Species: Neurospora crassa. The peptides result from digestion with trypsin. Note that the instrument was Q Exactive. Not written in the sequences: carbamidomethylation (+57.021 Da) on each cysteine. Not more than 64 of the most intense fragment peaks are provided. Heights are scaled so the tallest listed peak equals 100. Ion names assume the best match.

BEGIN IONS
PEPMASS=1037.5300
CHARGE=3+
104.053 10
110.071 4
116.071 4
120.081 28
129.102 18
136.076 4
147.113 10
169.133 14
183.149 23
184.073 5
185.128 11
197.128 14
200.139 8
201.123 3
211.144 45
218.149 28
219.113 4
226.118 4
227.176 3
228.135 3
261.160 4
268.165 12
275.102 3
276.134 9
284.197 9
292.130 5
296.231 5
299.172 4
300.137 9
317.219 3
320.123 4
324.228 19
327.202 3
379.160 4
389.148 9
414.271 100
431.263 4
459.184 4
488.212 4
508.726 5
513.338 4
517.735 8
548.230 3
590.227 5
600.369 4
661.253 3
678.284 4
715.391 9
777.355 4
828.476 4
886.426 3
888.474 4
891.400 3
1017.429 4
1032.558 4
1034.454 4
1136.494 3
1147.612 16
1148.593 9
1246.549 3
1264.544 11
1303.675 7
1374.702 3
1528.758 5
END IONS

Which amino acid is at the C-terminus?
K (lysine).

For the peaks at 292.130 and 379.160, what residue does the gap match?
That is a gap of 87.030, so it matches serine (S) (residue mass 87.032).

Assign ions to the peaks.
147.11 (y1) | 218.15 (y2) | 317.22 (y3) | 414.27 (y4) | 513.34 (y5) | 600.37 (y6) | 715.39 (y7) | 828.48 (y8) | 1032.56 (y10) | 1147.61 (y11) | 1303.68 (y13) | 1374.70 (y14) | 292.13 (b2) | 379.16 (b3) | 678.28 (b6) | 777.36 (b7) | 891.40 (b8) | 129.10 (y1-H2O) | 200.14 (y2-H2O) | 201.12 (y2-NH3) | 275.10 (b2-NH3) | 459.18 (b4-NH3) | 590.23 (b5-NH3) | 661.25 (b6-NH3) | 169.13 (int(VP-CO)) | 183.15 (int(PL-CO)) | 197.13 (int(VP)) | 211.14 (int(PL)) | 219.11 (int(FA)) | 227.18 (int(LI)) | 228.14 (int(AGV)) | 261.16 (int(IF)) | 268.17 (int(PVA)) | 276.13 (int(FAG)) | 300.14 (int(PMA)) | 320.12 (int(N[+0.9840]GF)) | 324.23 (int(PLI)) | 104.05 (Imm-M) | 120.08 (Imm-F) | 136.08 (Imm-Y)

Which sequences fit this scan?
* QYSPMAVNEM[+15.9949]VPLIFAGVN[+0.9840]GFLDSVPVAK [98%]

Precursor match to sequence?
From the calculated m/z, 1037.5241, an error of +5.7 ppm follows.

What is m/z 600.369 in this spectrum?
The peak at m/z 600.369 is the ion y6, which here means the last 6 residues (SVPVAK), charge 1+.